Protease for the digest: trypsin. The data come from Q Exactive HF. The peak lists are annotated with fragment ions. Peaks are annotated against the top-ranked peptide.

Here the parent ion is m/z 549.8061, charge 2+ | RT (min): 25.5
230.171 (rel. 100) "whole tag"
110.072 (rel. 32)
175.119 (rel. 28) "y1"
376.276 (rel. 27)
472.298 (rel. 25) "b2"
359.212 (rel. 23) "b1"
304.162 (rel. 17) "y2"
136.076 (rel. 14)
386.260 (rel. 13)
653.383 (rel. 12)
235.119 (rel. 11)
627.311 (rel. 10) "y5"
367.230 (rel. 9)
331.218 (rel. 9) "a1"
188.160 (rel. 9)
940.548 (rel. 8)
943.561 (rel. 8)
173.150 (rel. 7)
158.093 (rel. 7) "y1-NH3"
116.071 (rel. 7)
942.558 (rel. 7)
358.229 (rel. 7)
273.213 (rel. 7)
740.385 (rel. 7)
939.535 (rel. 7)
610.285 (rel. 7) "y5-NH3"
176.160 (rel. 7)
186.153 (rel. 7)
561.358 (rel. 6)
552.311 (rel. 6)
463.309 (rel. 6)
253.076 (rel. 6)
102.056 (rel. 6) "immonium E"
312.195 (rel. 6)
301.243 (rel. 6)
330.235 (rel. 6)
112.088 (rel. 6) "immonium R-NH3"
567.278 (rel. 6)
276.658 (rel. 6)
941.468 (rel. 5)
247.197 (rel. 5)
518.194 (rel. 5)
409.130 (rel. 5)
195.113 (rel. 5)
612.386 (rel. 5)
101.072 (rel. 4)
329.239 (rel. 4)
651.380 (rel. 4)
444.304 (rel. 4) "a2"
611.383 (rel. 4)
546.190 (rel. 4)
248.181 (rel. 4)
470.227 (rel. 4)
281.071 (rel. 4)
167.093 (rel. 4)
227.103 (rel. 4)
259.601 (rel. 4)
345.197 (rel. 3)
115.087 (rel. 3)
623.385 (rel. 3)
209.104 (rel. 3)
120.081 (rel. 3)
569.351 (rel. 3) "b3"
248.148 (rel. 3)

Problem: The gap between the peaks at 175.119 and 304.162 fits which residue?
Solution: It works out to 129.043, which fits glutamate (E) (residue mass 129.043).

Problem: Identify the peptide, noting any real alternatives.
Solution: [TMT6plex]-ELPPEER (0.95)

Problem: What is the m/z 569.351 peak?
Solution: Ion: b3. m/z: 569.351. Corresponds to the first 3 residues (ELP), charge 1+.

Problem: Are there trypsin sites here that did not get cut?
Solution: There are none.